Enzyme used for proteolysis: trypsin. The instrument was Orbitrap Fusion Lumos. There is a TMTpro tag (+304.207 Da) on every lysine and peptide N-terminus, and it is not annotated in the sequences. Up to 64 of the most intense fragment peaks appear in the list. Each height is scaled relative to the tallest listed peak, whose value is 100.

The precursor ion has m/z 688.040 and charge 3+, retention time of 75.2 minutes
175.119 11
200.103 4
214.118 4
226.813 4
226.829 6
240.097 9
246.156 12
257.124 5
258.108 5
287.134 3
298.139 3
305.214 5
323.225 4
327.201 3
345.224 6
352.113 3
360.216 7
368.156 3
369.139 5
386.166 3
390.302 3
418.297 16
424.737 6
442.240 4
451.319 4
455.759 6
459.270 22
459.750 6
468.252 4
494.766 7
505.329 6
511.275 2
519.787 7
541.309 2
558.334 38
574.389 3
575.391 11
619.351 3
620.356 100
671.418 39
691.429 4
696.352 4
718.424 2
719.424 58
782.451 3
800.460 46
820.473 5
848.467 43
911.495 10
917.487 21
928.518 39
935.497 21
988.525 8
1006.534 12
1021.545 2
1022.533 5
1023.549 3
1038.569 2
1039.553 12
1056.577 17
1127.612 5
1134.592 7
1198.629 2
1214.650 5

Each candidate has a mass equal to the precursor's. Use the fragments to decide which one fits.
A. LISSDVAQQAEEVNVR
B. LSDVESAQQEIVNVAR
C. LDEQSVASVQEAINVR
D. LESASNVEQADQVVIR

B
Per candidate, the matched b and y ions number 3 for A, 19 for B, 4 for C and 5 for D.

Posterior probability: 0.99
Labelled peaks: b3 (620.356) | b4 (719.424) | y7 (800.460) | b5 (848.467) | y6 (671.418) | y8 (928.518) | y5 (558.334) | y4 (459.270) | b6 (935.497) | b6-H2O (917.487) | y9 (1056.577) | b1 (418.297) | y9-NH3 (1039.553) | b7 (1006.534) | y2 (246.156) | y1 (175.119) | y8-NH3 (911.495) | internal-QE-H2O (240.097) | b7-H2O (988.525) | y9-H2O²⁺ (519.787) | b8 (1134.592) | b2 (505.329) | y3 (345.224) | y8-H2O²⁺ (455.759) | cleaved tag (305.214) | y11 (1214.650) | internal-QQ (257.124) | y10 (1127.612) | internal-QE (258.108) | a5 (820.473) | a4 (691.429) | y4-NH3 (442.240) | internal-AQ (200.103) | internal-VN (214.118) | internal-IVN (327.201) | y7-H2O (782.451) | a1 (390.302) | internal-SAQ (287.134) | internal-QQE (386.166) | internal-QQE-H2O (368.156) | y9-H2O (1038.569) | y5-NH3 (541.309)